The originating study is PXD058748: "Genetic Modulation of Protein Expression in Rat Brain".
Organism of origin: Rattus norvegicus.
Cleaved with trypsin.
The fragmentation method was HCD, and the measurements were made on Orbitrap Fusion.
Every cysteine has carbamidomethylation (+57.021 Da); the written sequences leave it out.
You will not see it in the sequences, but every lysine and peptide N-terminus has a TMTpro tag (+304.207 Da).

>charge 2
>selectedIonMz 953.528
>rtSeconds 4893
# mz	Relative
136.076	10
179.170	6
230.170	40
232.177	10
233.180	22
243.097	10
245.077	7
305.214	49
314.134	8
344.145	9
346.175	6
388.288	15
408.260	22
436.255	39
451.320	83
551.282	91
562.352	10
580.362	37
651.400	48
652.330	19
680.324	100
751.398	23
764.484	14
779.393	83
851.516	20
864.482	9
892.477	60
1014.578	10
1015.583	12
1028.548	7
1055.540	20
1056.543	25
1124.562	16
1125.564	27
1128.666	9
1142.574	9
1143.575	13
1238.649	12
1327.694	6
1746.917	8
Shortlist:
1. MDEVLYSIAEK: confident
Monoisotopic mass: 1905.0414 Da
Share of listed intensity explained: 81%
Cleavages seen: 10 of 10
Neutral mass: 1905.041 Da
Ions assigned:
m/z 451.320: y1
m/z 580.362: y2
m/z 651.400: y3
m/z 764.484: y4
m/z 851.516: y5
m/z 1014.578: y6
m/z 436.255: b1
m/z 551.282: b2
m/z 680.324: b3
m/z 779.393: b4
m/z 892.477: b5
m/z 1055.540: b6
m/z 1142.574: b7
m/z 562.352: y2-H2O
m/z 1124.562: b7-H2O
m/z 408.260: a1
m/z 652.330: a3
m/z 751.398: a4
m/z 864.482: a5
m/z 245.077: internal-DE
m/z 344.145: internal-DEV
m/z 136.076: imm Y
m/z 305.214: tag ion
m/z 1015.583: y6 isotope
m/z 1056.543: b6 isotope